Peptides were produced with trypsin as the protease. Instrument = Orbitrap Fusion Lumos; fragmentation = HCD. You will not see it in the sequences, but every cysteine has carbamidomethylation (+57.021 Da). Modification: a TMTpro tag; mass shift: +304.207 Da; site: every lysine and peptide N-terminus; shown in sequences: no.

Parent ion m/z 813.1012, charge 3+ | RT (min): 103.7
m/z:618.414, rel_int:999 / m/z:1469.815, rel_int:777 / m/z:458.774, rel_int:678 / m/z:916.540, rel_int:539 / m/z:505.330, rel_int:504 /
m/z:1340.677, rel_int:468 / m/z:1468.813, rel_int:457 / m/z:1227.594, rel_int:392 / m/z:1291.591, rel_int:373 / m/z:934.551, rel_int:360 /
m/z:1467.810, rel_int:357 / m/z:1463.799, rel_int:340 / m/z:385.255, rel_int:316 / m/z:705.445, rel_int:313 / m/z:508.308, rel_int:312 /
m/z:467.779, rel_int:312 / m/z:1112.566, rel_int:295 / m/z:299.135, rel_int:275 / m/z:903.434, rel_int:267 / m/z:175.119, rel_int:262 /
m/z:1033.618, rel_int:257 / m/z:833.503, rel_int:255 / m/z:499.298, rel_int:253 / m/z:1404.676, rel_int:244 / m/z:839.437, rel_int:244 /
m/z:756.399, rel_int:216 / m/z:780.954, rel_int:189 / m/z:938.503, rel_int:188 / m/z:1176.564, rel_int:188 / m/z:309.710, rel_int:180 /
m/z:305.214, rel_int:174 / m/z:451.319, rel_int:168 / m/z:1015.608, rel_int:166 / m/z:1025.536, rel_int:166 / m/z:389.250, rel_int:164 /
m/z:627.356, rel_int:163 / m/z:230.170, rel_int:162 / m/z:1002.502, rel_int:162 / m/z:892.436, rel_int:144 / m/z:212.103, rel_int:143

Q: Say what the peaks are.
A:
m/z 175.119: y1 +R
m/z 385.255: y3 +PL
m/z 499.298: y4 +N
m/z 627.356: y5 +Q
m/z 756.399: y6 +E
m/z 903.434: y7 +M[Oxidation]
m/z 1002.502: y8 +V
m/z 1176.564: y10 +SS
m/z 1291.591: y11 +D
m/z 1404.676: y12 +I
m/z 505.330: b2 +SL
m/z 618.414: b3 +I
m/z 705.445: b4 +S
m/z 833.503: b5 +Q
m/z 934.551: b6 +T
m/z 1033.618: b7 +V
m/z 839.437: y7-CH4SO
m/z 938.503: y8-CH4SO
m/z 1025.536: y9-CH4SO
m/z 1112.566: y10-CH4SO
m/z 1227.594: y11-CH4SO
m/z 1340.677: y12-CH4SO
m/z 916.540: b6-H2O
m/z 1015.608: b7-H2O
m/z 212.103: internal NP
m/z 305.214: tag ion

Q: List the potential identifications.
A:
#1 SLISQTVIDSSVM[Oxidation]EQNPLR (confident)

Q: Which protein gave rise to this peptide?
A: Protein prenyltransferase alpha subunit repeat-containing protein 1 (PTAR1, Q7Z6K3), residues 246 to 264.

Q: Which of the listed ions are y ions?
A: y1, y3, y4, y5, y6, y7, y8, y10, y11 and y12.

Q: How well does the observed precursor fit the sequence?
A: The m/z calculates to 813.1024, so the error is -1.5 ppm.